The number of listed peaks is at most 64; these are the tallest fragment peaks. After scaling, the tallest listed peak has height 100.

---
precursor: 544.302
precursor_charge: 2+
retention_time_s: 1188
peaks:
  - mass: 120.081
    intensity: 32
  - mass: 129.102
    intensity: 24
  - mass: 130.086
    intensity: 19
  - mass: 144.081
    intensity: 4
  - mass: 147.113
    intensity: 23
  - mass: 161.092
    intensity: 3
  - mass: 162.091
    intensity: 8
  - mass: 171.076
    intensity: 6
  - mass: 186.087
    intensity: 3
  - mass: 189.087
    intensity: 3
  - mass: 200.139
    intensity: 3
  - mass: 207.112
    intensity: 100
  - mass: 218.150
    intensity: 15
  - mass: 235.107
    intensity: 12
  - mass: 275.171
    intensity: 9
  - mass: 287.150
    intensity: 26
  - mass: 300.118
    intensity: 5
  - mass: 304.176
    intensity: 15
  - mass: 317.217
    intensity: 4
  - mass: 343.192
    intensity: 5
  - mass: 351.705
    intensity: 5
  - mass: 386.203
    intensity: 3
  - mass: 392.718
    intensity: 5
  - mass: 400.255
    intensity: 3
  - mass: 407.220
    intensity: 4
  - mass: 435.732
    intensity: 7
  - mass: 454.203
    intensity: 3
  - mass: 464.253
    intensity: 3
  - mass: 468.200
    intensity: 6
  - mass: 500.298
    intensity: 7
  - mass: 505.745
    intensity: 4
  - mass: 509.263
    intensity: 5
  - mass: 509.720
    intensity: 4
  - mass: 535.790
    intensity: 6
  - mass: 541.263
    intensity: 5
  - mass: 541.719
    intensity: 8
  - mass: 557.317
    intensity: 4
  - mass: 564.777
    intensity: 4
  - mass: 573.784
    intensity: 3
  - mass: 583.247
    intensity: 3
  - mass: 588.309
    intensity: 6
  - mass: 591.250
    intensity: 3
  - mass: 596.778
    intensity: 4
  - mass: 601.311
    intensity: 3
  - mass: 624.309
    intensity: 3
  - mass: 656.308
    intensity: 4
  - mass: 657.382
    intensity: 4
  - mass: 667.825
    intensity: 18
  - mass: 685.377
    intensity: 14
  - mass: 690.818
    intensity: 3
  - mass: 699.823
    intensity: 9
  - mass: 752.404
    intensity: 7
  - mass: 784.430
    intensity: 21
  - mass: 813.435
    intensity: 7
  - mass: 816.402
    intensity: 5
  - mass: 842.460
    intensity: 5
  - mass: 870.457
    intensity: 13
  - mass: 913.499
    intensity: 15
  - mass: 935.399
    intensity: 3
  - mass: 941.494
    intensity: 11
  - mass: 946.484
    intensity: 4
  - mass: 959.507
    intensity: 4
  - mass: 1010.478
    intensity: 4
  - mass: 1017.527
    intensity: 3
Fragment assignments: 120.08 [immonium F], 129.10 [y1-H2O], 130.09 [y1-NH3], 147.11 [y1], 186.09 [int(GQ)], 200.14 [y2-H2O], 218.15 [y2], 275.17 [y3], 287.15 [b2-NH3], 304.18 [b2], 343.19 [b6^2+], 386.20 [y4-NH3], 392.72 [y8^2+], 407.22 [b7^2+], 435.73 [b8^2+], 500.30 [b4], 535.79 [precursor-NH3^2+], 557.32 [b5], 588.31 [y6], 657.38 [a6], 685.38 [b6], 784.43 [y8], 813.44 [b7], 842.46 [a8], 870.46 [b8], 913.50 [a9], 941.49 [b9]
Interpretation: FRPVGQQGAK
How sure: near certain, 99%
Lower-ranked matches: none
Mods: none; Formula: C48H78N16O13; Backbone bonds with an ion: 7 of 9; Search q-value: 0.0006; Species: Marchantia polymorpha; Precursor neutral mass: 1086.589 Da
Likely co-fragmented peptide: SFSTEAGHSQHM[Oxidation]VAK, 3+, precursor 544.92. Ions: 235.11 [b2], 317.22 [y3], 464.25 [y4], 601.31 [y5], 816.40 [y7], 1010.48 [y9]

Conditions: Biological source: Marchantia polymorpha. Proteins were digested with trypsin. The instrument in this experiment was Orbitrap Exploris 480; ions were fragmented by HCD.